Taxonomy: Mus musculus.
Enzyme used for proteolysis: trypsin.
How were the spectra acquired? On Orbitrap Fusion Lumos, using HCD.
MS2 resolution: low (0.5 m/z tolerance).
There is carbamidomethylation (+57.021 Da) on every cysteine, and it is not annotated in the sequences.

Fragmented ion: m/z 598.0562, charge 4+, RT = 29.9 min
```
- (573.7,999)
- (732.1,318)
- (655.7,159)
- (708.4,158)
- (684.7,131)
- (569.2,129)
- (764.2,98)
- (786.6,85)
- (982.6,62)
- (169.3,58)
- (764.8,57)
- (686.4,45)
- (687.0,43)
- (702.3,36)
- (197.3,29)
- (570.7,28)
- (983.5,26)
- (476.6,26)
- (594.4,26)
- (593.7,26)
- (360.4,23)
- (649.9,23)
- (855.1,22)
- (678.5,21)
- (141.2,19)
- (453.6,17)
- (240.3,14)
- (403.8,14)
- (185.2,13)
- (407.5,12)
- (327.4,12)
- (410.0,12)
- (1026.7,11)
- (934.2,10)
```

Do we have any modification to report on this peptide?
No, none.

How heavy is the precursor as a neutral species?
It is 2388.196 Da, since (m/z − 1.00728) × 4 gives that value.

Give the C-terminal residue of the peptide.
Arginine, i.e. R.

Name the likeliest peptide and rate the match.
VPAASPSAHSISASTPDRTHFPR
Estimated probability: 0.99

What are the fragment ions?
169.3  a2
197.3  b2
593.7  precursor-H2O++++
655.7  y18+++
684.7  y19+++
686.4  y12++
708.4  y20+++
764.2  y22+++
786.6  y14++
855.1  y15++
982.6  y18++

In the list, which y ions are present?
y12, y14, y15, y18, y19, y20 and y22.

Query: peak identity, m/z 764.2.
You are looking at y22+++ at m/z 764.2, which corresponds to the last 22 residues (PAASPSAHSISASTPDRTHFPR), charge 3+.